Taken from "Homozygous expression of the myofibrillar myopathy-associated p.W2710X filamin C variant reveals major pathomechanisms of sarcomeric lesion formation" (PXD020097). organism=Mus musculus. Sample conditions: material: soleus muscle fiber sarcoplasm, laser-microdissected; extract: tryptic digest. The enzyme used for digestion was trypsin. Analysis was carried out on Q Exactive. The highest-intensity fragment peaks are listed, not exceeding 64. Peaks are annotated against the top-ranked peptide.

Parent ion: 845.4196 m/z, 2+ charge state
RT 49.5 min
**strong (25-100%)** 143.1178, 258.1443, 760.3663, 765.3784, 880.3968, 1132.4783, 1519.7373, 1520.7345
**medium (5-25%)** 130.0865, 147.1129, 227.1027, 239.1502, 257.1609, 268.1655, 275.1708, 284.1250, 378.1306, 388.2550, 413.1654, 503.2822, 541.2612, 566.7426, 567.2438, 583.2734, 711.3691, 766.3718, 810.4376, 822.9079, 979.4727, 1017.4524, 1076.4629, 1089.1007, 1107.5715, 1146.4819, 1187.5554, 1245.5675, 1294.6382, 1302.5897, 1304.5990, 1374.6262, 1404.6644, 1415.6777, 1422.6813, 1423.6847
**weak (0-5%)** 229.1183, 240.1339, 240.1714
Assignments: 143.1178 = a1, 760.3663 = y13^2, 1520.7345 = y13+i, 258.1443 = y2-NH3, 1519.7373 = y13, 765.3784 = y6, 880.3968 = y7, 257.1609 = y2-H2O, 979.4727 = y8, 413.1654 = internal PEGE, 275.1708 = y2, 503.2822 = y4, 1107.5715 = y9, 1423.6847 = y12+i, 541.2612 = internal PEGEK, 1422.6813 = y12, 388.2550 = y3, 1302.5897 = b11, 227.1027 = internal PE, 1187.5554 = b10, 1404.6644 = y12-H2O, 810.4376 = b7, 147.1129 = y1, 1415.6777 = b12, 378.1306 = internal DFD, 711.3691 = b6, 583.2734 = b5, 268.1655 = b2, 284.1250 = internal PEG, 130.0865 = y1-NH3, 240.1714 = a2, 229.1183 = internal DI
Best candidate: [Carbamidomethyl]-IPEGEKVDFDDIQK
Estimated confidence: 85%
PTMs: carbamidomethylation on the N-terminus; Chemical formula: C74H116N18O27; Theoretical neutral mass: 1688.8257 Da; Precursor mass error: -0.6 ppm; Bonds covered: 10 of 13; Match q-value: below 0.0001; Source protein: Troponin T, fast skeletal muscle (Tnnt3, Q9QZ47); Organism: Mus musculus; Measured neutral mass: 1688.825 Da